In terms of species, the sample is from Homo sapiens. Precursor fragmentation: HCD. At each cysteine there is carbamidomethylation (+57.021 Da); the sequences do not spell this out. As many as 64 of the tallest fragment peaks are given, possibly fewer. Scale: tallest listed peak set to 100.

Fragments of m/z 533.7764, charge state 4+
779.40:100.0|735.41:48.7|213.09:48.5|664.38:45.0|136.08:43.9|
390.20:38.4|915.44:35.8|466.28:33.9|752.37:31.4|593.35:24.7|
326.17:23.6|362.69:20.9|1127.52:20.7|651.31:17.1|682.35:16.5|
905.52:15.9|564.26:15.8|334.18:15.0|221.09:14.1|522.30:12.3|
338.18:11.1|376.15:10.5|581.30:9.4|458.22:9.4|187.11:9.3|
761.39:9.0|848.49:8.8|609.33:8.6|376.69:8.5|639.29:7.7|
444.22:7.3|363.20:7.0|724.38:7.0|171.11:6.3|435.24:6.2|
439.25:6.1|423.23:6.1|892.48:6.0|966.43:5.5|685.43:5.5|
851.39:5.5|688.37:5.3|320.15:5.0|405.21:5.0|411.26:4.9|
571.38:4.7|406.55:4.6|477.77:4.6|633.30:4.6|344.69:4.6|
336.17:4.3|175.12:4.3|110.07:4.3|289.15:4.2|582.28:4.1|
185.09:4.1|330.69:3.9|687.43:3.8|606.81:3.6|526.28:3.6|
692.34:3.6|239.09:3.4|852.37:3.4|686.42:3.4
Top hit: PTHVM(ox)GLYPDLLPTDYRK
Probability correct: 99%
Modifications: oxidation on M5
Molecular formula: C97H150N24O28S
Precursor error: -0.3 ppm
Backbone bonds with an ion: 11 of 17
Species: Homo sapiens
Measured neutral mass: 2131.076 Da
Order taken from the database: P1-H3, M5-G6, P9-D10, Y16-K18
Peaks accounted for:
- 110.07: Imm-H
- 136.08: Imm-Y
- 171.11: a2
- 185.09: internal PD-CO
- 213.09: internal PD
- 320.15: b6 2+
- 326.17: internal PDL
- 334.18: internal GLY
- 336.17: b3
- 338.18: internal THV
- 376.15: internal YPD
- 376.69: b7 2+
- 390.20: y6 2+
- 406.55: y10 3+
- 435.24: b4
- 439.25: internal PDLL
- 458.22: b8 2+
- 466.28: y3
- 564.26: b10 2+
- 581.30: y4
- 609.33: y10 2+
- 633.30: internal PTDYR
- 639.29: b6
- 682.35: y5
- 724.38: a7
- 752.37: b7
- 761.39: y6-H2O
- 779.40: y6
- 892.48: y7
- 915.44: b8
- 1127.52: b10